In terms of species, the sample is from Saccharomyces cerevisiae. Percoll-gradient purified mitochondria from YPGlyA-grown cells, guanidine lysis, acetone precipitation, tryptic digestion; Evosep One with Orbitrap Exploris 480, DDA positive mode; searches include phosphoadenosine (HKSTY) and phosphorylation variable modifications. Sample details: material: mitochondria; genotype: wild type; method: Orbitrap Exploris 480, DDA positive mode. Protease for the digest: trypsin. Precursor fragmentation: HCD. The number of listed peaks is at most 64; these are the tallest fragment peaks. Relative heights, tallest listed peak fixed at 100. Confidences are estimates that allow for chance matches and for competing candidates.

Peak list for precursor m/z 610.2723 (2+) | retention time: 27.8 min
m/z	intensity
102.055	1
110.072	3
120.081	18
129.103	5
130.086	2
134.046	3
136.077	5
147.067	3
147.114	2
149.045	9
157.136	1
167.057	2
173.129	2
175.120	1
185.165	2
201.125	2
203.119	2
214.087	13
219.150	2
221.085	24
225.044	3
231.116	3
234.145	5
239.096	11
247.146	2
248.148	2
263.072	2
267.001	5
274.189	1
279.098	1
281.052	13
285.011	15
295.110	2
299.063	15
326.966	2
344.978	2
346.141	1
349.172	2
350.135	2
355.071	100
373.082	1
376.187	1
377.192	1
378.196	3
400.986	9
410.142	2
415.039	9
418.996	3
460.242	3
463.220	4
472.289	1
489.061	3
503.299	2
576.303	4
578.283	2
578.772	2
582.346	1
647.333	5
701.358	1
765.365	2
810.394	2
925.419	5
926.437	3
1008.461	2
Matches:
1. FM[Oxidation]DYALNDSK 0.99
Modifications: oxidation on M2
Calculated monoisotopic mass: 1218.5227 Da
Mass error: +6.0 ppm
Share of listed intensity explained: 18%
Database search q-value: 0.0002
Protein match: Alanine--glyoxylate aminotransferase 1 (AGX1, P43567)
Protein positions: 218-227
Taxon: Saccharomyces cerevisiae
Fragment ions: 147.114 -> y1 +K, 234.145 -> y2 +S, 349.172 -> y3 +D, 463.220 -> y4 +N, 576.303 -> y5 +L, 647.333 -> y6 +A, 810.394 -> y7 +Y, 925.419 -> y8 +D, 295.110 -> b2 +FM[Oxidation], 410.142 -> b3 +D, 129.103 -> y1-H2O, 130.086 -> y1-NH3, 1008.461 -> y9-CH4SO, 346.141 -> b3-CH4SO, 120.081 -> imm F, 136.077 -> imm Y